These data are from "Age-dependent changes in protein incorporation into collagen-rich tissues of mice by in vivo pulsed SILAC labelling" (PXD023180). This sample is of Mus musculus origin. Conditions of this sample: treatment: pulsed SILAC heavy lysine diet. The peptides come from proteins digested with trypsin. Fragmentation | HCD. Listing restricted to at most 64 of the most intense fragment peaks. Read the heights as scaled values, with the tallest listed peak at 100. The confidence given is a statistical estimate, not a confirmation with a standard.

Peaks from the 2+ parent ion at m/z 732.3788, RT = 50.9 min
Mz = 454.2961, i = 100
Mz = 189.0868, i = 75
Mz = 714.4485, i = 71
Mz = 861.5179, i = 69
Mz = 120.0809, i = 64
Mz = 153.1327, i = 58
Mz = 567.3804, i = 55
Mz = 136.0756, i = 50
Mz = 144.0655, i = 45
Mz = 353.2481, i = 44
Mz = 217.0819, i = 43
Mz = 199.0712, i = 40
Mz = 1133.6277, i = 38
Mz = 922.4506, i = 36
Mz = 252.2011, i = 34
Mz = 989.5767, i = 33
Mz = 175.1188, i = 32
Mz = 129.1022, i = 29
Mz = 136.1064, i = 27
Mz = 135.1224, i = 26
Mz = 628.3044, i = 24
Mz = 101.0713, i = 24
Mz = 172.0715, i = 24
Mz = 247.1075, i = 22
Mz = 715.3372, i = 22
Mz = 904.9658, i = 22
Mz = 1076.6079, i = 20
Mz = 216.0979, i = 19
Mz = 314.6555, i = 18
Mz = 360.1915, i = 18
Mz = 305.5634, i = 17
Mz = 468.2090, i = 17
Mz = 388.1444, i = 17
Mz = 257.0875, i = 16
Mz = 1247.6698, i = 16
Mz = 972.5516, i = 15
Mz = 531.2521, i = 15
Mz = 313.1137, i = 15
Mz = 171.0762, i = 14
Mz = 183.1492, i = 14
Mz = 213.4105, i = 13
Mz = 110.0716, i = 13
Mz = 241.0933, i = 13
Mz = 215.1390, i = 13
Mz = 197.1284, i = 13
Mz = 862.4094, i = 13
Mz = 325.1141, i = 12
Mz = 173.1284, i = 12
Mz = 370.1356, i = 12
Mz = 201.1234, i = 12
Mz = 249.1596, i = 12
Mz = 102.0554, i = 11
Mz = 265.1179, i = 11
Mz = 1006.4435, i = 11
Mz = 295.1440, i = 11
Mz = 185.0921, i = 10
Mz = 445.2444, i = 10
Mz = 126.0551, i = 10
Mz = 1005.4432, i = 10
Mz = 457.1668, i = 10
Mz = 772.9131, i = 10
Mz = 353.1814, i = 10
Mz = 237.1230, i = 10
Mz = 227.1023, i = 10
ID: DTNGSQFFITTVK(+6.02)
Probability: 0.99
Formula: C59[13C]6H100N16O22
Precursor mass error: +2.1 ppm
Explained intensity: 63%
Backbone bonds with an ion: 11 of 12
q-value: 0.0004
Organism: Mus musculus
Observed mass: 1462.743 Da
Order not shown by the fragments: D1-T2
Matched peaks: y1 = 153.1327, y2 = 252.2011, y3 = 353.2481, y4 = 454.2961, y5 = 567.3804, y6 = 714.4485, y7 = 861.5179, y8 = 989.5767, y9 = 1076.6079, y10 = 1133.6277, y11 = 1247.6698, b2 = 217.0819, b4 = 388.1444, y1-H2O = 135.1224, y1-NH3 = 136.1064, y8-NH3 = 972.5516, b2-H2O = 199.0712, b3-H2O = 313.1137, b4-H2O = 370.1356, b5-H2O = 457.1668, a2 = 189.0868, int NG = 172.0715, int TV-CO = 173.1284, int IT-H2O = 197.1284, int TV = 201.1234, int IT = 215.1390, int TN = 216.0979, int FF = 295.1440, imm Q = 101.0713, imm F = 120.0809